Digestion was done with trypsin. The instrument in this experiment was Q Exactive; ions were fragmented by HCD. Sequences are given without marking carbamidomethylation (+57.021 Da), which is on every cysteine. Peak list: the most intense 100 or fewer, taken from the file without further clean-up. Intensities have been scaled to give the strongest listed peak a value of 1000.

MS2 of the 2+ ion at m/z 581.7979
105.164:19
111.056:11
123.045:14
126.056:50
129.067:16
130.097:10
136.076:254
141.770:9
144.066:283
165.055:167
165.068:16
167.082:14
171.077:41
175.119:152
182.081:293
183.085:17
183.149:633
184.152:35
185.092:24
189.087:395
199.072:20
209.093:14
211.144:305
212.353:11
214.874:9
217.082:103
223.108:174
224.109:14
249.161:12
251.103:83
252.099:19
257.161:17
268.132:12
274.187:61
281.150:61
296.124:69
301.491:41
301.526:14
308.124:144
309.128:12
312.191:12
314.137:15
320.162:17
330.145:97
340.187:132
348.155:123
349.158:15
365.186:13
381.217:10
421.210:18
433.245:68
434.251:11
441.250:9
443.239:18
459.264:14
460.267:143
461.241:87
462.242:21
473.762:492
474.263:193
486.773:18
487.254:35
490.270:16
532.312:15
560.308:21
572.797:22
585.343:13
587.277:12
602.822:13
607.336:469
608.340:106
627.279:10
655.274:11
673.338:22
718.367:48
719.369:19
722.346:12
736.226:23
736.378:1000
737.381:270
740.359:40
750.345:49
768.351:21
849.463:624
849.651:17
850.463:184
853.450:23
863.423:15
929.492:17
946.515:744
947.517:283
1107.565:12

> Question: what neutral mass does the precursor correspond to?
1161.581 Da. Working: subtract the proton mass 1.00728 from the m/z, then multiply by 2.

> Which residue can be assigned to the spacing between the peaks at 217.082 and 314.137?
The match is proline (P): gap 97.055, residue mass 97.053.

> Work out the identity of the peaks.
175.119 [y1] | 183.149 [int PL-CO] | 184.152 [int PL-CO 13C] | 189.087 [a2] | 199.072 [b2-H2O] | 211.144 [int PL] | 217.082 [b2] | 257.161 [y2-NH3] | 274.187 [y2] | 296.124 [b3-H2O] | 312.191 [int TPL] | 314.137 [b3] | 340.187 [int PLE] | 443.239 [y3-NH3] | 460.267 [y3] | 473.762 [y7++] | 474.263 [y7++ 13C] | 487.254 [int PLEF] | 572.797 [prec-H2O++] | 607.336 [y4] | 608.340 [y4 13C] | 673.338 [int PLEFW] | 718.367 [y5-H2O] | 719.369 [y5-H2O 13C] | 736.378 [y5] | 737.381 [y5 13C] | 849.463 [y6] | 850.463 [y6 13C] | 929.492 [y7-NH3] | 946.515 [y7] | 947.517 [y7 13C]

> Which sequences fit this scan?
DTPLEFWVR - confident